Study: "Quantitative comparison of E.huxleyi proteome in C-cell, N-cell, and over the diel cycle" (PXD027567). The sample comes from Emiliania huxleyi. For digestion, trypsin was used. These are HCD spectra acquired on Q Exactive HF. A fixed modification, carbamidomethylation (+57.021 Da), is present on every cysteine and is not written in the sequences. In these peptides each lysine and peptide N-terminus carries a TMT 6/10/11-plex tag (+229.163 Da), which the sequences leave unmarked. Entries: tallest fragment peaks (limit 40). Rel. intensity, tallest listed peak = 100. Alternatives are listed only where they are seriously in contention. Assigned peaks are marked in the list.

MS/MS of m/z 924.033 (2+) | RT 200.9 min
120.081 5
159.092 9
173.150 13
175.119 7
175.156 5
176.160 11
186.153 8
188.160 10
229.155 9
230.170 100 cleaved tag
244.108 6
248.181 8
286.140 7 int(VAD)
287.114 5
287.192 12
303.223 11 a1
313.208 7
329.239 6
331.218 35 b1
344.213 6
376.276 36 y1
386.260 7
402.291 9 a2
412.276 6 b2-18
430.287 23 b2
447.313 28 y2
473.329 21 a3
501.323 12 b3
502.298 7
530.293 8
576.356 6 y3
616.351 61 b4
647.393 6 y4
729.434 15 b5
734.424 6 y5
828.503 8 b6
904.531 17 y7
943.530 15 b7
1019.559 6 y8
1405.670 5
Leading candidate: TVADLVDGLSAEAK
How sure: 0.99
Runners-up: -
Modified residues: only the fixed ones; Elemental formula: C75[13C]8H141N17[15N]2O27; Theoretical neutral mass: 1846.0453 Da; Measured neutral mass: 1846.051 Da; Order taken from the database: G8-L9